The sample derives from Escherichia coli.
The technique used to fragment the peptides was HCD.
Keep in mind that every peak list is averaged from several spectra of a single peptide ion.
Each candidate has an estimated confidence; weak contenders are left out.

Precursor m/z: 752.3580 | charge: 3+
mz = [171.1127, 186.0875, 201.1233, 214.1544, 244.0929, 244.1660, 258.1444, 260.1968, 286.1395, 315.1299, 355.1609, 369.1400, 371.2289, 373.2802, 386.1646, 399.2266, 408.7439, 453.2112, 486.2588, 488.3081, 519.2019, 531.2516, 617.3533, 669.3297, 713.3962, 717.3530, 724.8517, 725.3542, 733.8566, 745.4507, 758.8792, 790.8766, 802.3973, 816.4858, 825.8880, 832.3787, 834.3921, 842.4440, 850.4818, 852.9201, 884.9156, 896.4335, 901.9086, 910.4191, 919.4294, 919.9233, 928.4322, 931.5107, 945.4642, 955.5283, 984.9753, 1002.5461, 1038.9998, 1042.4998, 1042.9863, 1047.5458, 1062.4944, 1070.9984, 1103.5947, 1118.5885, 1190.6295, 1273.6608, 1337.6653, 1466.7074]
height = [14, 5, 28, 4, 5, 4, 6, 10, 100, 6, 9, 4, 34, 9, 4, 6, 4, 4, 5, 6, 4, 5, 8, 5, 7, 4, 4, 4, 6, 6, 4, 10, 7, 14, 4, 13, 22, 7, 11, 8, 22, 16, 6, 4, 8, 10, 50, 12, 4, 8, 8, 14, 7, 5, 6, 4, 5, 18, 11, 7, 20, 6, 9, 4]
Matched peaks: y2+ 260.1968, y3+ 373.2802, y4+ 488.3081, y5+ 617.3533, y6+ 745.4507, y7+ 816.4858, y7++ 408.7439, y8+ 931.5107, y9+ 1002.5461, y10+ 1103.5947, y11+ 1190.6295, y12+ 1337.6653, y12++ 669.3297, y13+ 1466.7074, y13++ 733.8566, y19++ 1042.9863, b2+ 171.1127, b3+ 286.1395, b4+ 399.2266, b5+ 486.2588, y12-CH4SO+ 1273.6608, y13-H2O++ 724.8517, y15-H2O++ 825.8880, y17-H2O++ 919.9233, y20-H2O++ 1062.4944, a3+ 258.1444, a4+ 371.2289, IS internal 201.1233, y13-H2O++ 13C 725.3542
Top hit: IGDISTSN(+0.98)EM(+15.99)STADAKEDLIK
Estimated probability: 0.99
Chemical formula: C92H155N23O40S; Calculated mass: 2254.0522 Da